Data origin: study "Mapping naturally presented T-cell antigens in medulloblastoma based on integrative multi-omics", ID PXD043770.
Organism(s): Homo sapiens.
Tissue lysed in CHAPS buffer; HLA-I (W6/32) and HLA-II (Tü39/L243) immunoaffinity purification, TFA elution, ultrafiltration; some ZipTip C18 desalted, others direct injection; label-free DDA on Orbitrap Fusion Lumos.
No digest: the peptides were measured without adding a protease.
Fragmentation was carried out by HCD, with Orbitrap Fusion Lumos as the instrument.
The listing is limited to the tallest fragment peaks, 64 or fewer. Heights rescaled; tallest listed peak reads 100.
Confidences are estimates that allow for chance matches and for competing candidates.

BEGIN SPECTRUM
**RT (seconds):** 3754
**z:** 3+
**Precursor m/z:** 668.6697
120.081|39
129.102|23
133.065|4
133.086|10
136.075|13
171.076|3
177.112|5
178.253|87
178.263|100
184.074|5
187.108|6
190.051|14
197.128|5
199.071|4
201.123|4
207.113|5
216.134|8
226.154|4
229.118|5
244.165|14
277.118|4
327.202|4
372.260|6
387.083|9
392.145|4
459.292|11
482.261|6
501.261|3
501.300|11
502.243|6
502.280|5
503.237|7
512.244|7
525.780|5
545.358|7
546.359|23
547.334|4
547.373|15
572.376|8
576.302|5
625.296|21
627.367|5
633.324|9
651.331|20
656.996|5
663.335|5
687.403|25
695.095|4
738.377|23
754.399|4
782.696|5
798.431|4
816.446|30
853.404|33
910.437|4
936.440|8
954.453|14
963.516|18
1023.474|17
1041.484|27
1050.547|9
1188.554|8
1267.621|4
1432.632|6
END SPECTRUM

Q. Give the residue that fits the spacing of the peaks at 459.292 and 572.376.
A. The step is 113.084; leucine or isoleucine (L/I) has residue mass 113.084 and matches it.

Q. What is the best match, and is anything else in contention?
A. [Gln->pyro-Glu]-QDRELLDTSFEDLSKPK
Confidence: 0.99
Could also be: none found

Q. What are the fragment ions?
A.
mz,ion
244.165,y2
372.260,y3
459.292,y4
572.376,y5
687.403,y6
816.446,y7
963.516,y8
482.261,y8^2
1050.547,y9
525.780,y9^2
576.302,y10^2
625.296,b5
738.377,b6
853.404,b7
954.453,b8
1041.484,b9
1188.554,b10
1432.632,b12
129.102,y1-H2O
226.154,y2-H2O
798.431,y7-H2O
936.440,b8-H2O
1023.474,b9-H2O
512.244,b9-H2O^2
199.071,a2
201.123,LS internal
216.134,SK internal
229.118,LD internal
277.118,FE internal
392.145,FED internal
120.081,immonium F

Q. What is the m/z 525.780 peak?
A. At m/z 525.780 the ion is y9^2, which denotes the last 9 residues (SFEDLSKPK), charge 2+.

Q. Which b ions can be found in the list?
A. b5, b6, b7, b8, b9, b10 and b12.